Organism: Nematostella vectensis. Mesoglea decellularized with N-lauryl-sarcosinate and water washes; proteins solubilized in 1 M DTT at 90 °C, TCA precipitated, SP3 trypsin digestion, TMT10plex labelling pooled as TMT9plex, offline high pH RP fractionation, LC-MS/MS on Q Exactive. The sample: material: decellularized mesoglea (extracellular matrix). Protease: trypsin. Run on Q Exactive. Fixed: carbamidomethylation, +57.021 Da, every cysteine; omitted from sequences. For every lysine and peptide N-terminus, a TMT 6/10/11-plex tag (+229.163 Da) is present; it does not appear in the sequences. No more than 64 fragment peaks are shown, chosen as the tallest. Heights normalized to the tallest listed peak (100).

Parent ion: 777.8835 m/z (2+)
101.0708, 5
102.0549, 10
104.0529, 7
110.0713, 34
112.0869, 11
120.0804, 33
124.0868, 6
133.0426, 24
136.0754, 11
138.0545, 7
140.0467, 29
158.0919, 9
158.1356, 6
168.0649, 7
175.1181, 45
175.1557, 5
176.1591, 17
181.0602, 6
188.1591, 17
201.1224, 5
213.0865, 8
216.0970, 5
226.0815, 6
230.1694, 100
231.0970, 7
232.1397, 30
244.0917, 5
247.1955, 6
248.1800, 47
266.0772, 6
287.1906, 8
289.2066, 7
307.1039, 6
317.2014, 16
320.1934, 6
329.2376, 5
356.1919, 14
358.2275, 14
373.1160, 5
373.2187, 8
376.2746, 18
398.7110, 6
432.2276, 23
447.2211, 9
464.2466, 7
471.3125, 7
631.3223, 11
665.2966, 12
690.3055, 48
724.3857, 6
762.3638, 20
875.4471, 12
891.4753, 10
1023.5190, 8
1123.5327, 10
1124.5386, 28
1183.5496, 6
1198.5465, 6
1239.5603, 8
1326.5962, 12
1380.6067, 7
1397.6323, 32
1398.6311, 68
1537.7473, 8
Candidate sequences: {"SDGAAMIFCPTR": "99%"}
Share of listed intensity explained: 36%
Precursor neutral mass: 1553.752 Da
Order taken from the database: G3-A5, F8-C9, P10-T11
Marked peaks: 104.05: imm. M | 112.09: imm. R-NH3 | 120.08: imm. F | 133.04: imm. C(cam) | 158.09: y1-NH3 | 175.12: y1 | 230.17: whole tag | 244.09: internal-DGA | 289.21: a1 | 317.20: b1 | 356.19: y3-NH3 | 373.22: y3 | 432.23: b2 | 631.32: b5 | 762.36: b6 | 875.45: b7 | 1123.53: y10